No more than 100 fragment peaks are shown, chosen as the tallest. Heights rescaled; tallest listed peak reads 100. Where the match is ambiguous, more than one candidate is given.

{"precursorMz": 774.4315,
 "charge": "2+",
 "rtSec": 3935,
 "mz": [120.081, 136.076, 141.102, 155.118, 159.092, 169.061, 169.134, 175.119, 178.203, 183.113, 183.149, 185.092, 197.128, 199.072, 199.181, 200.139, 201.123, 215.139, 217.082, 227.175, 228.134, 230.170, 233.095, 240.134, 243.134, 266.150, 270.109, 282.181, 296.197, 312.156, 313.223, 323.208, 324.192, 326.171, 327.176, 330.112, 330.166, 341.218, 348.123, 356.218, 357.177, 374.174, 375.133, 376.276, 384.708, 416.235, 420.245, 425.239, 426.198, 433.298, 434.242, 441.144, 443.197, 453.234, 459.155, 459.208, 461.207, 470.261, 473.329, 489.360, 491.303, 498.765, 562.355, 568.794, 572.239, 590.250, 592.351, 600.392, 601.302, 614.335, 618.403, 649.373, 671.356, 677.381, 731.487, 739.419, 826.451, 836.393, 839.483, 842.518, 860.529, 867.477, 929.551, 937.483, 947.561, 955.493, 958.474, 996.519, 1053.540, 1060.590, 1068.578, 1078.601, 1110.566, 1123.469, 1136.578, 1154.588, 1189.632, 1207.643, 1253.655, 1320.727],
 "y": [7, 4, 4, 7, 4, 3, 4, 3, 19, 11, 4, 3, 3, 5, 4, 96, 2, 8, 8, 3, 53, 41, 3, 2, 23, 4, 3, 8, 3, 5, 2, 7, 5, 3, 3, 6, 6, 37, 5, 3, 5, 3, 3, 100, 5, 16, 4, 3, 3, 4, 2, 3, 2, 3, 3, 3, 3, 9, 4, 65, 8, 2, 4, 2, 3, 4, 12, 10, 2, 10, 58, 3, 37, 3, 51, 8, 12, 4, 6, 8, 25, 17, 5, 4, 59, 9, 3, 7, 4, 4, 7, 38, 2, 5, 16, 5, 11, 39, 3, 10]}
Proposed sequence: NLIEMSELEIK(tmt)
Certainty: 99%
Matched intensity: 69%
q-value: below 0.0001
From protein: Sorting nexin-5 (Snx5, Q9D8U8)
Location: 375-385
Observed mass: 1546.848 Da
Annotation: 199.072 [internal SE-H2O]; 199.181 [internal LI-CO]; 200.139 [a2]; 215.139 [internal IE-CO]; 217.082 [internal SE]; 227.175 [internal LI]; 228.134 [b2]; 230.170 [tag ion]; 243.134 [internal IE]; 312.156 [internal SEL-H2O]; 313.223 [a3]; 323.208 [b3-H2O]; 324.192 [b3-NH3]; 330.112 [internal EMS-H2O]; 330.166 [internal SEL]; 341.218 [b3]; 348.123 [internal EMS]; 356.218 [internal LIE]; 374.174 [internal IEM]; 376.276 [y1]; 453.234 [b4-NH3]; 459.208 [internal SELE]; 461.207 [internal IEMS]; 470.261 [b4]; 489.360 [y2]; 600.392 [y3-H2O]; 601.302 [b5]; 618.403 [y3]; 731.487 [y4]; 842.518 [y5-H2O]; 860.529 [y5]; 929.551 [y6-H2O]; 947.561 [y6]; 1060.590 [y7-H2O]; 1078.601 [y7]; 1189.632 [y8-H2O]; 1207.643 [y8]; 1320.727 [y9]

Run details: organism=Mus musculus. Recorded for this sample: run type: fraction series; material: liver; genotype: Hlcs floxed; time: 24 h fasted; tmt mix: eGFP-injected control and iCre-injected Hlcs liver knockout; fraction: 16. Proteolysis was carried out with trypsin. The instrument was Orbitrap Fusion Lumos, and the fragmentation method was HCD.